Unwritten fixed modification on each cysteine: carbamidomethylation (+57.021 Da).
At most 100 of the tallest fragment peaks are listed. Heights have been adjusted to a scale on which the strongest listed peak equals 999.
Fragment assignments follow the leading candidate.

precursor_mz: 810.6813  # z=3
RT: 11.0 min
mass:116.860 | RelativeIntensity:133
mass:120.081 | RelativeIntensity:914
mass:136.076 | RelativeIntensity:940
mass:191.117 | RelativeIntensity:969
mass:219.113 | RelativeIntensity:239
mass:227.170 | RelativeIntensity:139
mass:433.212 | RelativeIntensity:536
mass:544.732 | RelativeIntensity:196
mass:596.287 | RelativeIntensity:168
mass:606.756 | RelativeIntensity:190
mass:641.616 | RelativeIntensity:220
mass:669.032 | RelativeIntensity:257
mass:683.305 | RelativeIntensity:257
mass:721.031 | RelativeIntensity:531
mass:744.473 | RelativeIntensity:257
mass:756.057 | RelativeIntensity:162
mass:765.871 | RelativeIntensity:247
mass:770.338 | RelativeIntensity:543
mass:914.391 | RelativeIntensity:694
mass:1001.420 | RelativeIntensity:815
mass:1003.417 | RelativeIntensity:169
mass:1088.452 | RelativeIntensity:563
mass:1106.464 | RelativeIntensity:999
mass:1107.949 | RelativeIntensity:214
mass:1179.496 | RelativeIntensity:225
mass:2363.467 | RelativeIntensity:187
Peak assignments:
120.081	Imm-F
136.076	Imm-Y
191.117	a2
219.113	b2
433.212	y5
544.732	y12^2
683.305	y7
770.338	y8
914.391	y10
1001.420	y11
1088.452	y12
1106.464	y26^2
1179.496	b15
Best candidate: AFGGSGGRGSSSGGGYSSGSSSYGSGGR [0.90]
Modifications: none; Calculated monoisotopic mass: 2429.0228 Da; Precursor error: -0.3 ppm; Source protein: Keratin, type II cytoskeletal 2 epidermal (KRT2, P35908); Organism: Homo sapiens; Observed mass: 2429.022 Da; Stretches of unproven order: A1-F2, G3-G15, G19-S20, S22-Y23, G24-R28

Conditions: Species of origin: Homo sapiens. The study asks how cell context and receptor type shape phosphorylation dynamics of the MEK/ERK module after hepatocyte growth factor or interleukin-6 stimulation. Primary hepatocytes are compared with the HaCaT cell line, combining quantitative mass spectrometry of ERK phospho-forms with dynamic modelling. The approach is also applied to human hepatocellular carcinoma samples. The fragments were produced by HCD.